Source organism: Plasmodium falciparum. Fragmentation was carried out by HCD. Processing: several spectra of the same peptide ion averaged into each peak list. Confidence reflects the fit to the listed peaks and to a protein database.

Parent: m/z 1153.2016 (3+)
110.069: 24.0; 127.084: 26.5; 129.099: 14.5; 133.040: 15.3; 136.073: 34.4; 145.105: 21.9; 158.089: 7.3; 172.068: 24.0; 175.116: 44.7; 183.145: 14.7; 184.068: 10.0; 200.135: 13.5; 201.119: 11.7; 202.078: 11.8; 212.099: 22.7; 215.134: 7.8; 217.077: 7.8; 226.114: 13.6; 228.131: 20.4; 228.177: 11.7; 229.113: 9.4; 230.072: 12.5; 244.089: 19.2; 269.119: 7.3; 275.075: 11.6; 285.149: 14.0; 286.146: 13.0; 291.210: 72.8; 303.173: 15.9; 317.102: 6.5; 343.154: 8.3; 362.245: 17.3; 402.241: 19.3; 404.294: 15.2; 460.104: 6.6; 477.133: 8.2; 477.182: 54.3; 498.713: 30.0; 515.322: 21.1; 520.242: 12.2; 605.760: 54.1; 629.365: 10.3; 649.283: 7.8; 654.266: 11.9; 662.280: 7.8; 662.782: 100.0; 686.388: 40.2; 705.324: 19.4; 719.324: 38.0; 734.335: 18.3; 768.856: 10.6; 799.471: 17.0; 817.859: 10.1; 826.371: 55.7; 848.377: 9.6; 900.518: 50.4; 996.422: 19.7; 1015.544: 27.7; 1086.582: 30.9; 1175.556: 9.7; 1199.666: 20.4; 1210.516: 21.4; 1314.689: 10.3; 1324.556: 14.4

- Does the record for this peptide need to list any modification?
  Yes; an iTRAQ 4-plex tag on the N-terminus, carbamidomethylation on C2 and carbamidomethylation on C15.

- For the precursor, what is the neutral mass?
  It is 3456.583 Da, since (m/z − 1.00728) × 3 gives that value.

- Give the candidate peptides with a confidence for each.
  (itraq4)-GC(cam)DTRFDVDNLVDMC(cam)NSDLADTIGNLVQR, probability 0.99

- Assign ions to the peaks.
  662.782: b10^2
826.371: b13^2
477.182: b3
605.760: b9^2
900.518: y8
175.116: y1
686.388: y6
719.324: b11^2
1086.582: y10
498.713: b7^2
1015.544: y9
172.068: int. GN
145.105: intact tag
1210.516: b9
515.322: y4
228.131: int. NL
1199.666: y11
996.422: b7
402.241: y3
734.335: b5
799.471: y7
303.173: y2
133.040: immonium C(cam)
1324.556: b10
285.149: int. IGN
200.135: int. NL-CO
286.146: y2-NH3
230.072: int. DN
520.242: int. DTRF
654.266: b10-NH3^2
202.078: int. NS
201.119: int. DL-CO
275.075: int. C(cam)N
768.856: b12^2
629.365: y5
1314.689: y12
817.859: b13-NH3^2
184.068: int. NS-H2O
229.113: int. DL
343.154: int. DNL
477.133: int. C(cam)NSD
215.134: int. TI
217.077: int. DT
158.089: y1-NH3
317.102: int. NSD

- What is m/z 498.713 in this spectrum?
  m/z 498.713 is due to b7^2, that is, the first 7 residues (GCDTRFD), charge 2+.

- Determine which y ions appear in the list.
  y1, y2, y3, y4, y5, y6, y7, y8, y9, y10, y11 and y12.